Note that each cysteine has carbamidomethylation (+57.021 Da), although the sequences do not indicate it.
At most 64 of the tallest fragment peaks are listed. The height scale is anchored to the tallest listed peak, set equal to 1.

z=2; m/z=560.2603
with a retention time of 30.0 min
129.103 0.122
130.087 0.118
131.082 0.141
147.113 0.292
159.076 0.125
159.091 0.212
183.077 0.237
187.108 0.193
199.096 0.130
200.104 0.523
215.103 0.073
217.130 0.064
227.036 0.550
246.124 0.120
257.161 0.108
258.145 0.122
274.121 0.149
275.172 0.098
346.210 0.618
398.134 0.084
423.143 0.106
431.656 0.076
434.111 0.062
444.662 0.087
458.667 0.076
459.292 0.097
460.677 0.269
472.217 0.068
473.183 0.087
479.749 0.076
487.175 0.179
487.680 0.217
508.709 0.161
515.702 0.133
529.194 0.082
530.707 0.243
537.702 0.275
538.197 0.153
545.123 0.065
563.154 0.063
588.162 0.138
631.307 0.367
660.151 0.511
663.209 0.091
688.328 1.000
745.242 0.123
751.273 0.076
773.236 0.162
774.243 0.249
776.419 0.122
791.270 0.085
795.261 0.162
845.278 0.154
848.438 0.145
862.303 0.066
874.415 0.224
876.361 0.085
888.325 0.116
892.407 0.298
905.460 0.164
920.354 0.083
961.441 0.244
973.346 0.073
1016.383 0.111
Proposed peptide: SASWGPTDNGK
Estimated confidence: 99%
Mods: none
Monoisotopic mass: 1118.4993 Da
Precursor error: +6.1 ppm
Share of listed intensity explained: 27%
Bond coverage: 5 of 10
Protein match: Neuroendocrine convertase 2 (Pcsk2, P21661)
Species: Mus musculus
Neutral mass: 1118.506 Da
Peptide ends: one end was not made by the enzyme
Labelled peaks: 129.103 (y(1)-H2O), 130.087 (y(1)-NH3), 131.082 (a(2)), 147.113 (y(1)), 159.076 (b(2)), 159.091 (imm W), 187.108 (y(2)-NH3), 472.217 (y(9)-H2O++), 631.307 (y(6)), 688.328 (y(7)), 874.415 (y(8)), 961.441 (y(9))

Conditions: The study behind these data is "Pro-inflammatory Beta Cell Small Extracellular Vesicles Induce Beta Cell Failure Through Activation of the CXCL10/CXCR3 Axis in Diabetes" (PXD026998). The specimen is from Mus musculus. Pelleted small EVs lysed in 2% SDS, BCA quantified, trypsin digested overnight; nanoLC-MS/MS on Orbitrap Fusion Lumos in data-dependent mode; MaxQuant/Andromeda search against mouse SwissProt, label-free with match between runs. Conditions of this sample: strain: MIN6; material: small extracellular vesicles from beta cells. Enzyme used for proteolysis: trypsin. MS/MS on Orbitrap Fusion Lumos, fragmentation by HCD.